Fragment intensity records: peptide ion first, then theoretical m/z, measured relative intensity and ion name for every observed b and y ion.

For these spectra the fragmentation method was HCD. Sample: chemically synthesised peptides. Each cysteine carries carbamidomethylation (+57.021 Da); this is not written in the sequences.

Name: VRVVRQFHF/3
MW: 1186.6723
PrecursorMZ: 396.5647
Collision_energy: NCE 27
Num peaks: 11
166.086 310 y1
256.177 20 b2
303.145 40 y2
305.711 40 b5²⁺
355.245 20 b3
369.740 120 b6²⁺
443.275 410 b7²⁺
454.314 20 b4
466.759 40 y7²⁺
511.804 999 b8²⁺
885.542 30 b7

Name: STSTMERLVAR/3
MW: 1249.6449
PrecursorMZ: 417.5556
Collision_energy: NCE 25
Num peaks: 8
175.119 20 y1
189.087 100 b2
307.708 10 y5²⁺
372.230 20 y6²⁺
437.750 50 y7²⁺
488.274 130 y8²⁺
531.790 999 y9²⁺
582.314 100 y10²⁺

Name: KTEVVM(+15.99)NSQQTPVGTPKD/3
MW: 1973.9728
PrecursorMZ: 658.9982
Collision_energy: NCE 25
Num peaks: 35
230.150 20 b2
262.140 50 y2
352.686 60 b6²⁺
357.195 370 y7²⁺
359.193 539 y3
407.719 90 y8²⁺
409.707 40 b7²⁺
453.223 190 b8²⁺
458.261 140 b4
460.240 40 y4
471.748 40 y9²⁺
517.262 270 y5
535.777 30 y10²⁺
557.329 220 b5
579.293 20 y11²⁺
581.282 190 b10²⁺
616.330 50 y6
631.806 400 b11²⁺
636.315 20 y12²⁺
680.332 30 b12²⁺
704.365 130 b6
709.833 30 y13²⁺
713.383 999 y7
729.867 30 b13²⁺
758.377 20 b14²⁺
759.367 40 y14²⁺
808.901 70 y15²⁺
814.430 300 y8
818.408 90 b7
905.440 90 b8
942.489 220 y9
1033.498 110 b9
1070.548 60 y10
1161.557 50 b10
1262.604 90 b11

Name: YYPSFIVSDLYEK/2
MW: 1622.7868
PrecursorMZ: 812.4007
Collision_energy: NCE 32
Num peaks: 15
147.113 110 y1
276.155 150 y2
327.134 240 b2
439.219 230 y3
552.303 290 y4
649.337 589 y11²⁺
658.287 10 b5
667.330 170 y5
730.869 50 y12²⁺
754.362 719 y6
853.430 999 y7
966.514 569 y8
1113.583 519 y9
1200.615 539 y10
1297.667 759 y11

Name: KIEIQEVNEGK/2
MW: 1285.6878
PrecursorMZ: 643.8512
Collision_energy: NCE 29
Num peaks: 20
147.113 86 y1
204.134 355 y2
242.186 161 b2
333.177 97 y3
371.229 118 b3
447.220 247 y4
484.313 86 b4
546.288 129 y5
579.804 32 y10²⁺
612.372 21 b5
675.331 236 y6
741.414 75 b6
803.389 333 y7
840.483 118 b7
916.473 376 y8
954.525 75 b8
1045.516 999 y9
1083.568 183 b9
1140.589 86 b10
1158.600 494 y10

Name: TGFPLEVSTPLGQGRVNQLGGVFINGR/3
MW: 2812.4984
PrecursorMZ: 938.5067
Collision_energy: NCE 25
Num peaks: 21
159.076 26 b2
306.145 131 b3
403.198 53 b4
516.282 79 b5
645.324 184 b6
743.916 53 y14²⁺
744.393 184 b7
807.945 53 y15²⁺
819.447 79 y8
836.456 79 y16²⁺
877.465 53 b17²⁺
932.472 158 b9
941.524 894 y18²⁺
992.048 315 y19²⁺
1026.547 26 b20²⁺
1035.564 999 y20²⁺
1085.098 552 y21²⁺
1149.619 447 y22²⁺
1174.633 26 y11
1206.161 158 y23²⁺
1254.688 473 y24²⁺

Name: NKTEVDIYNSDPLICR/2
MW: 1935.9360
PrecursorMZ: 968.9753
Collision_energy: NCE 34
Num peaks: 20
175.119 50 y1
243.145 140 b2
335.150 60 y2
344.193 60 b3
448.234 30 y3
473.235 50 b4
572.304 30 b5
658.370 999 y5
687.331 30 b6
773.397 20 y6
800.415 20 b7
860.429 40 y7
974.472 90 y8
1137.536 200 y9
1250.620 120 y10
1279.580 10 b11
1365.647 170 y11
1464.715 80 y12
1593.758 60 y13
1694.805 70 y14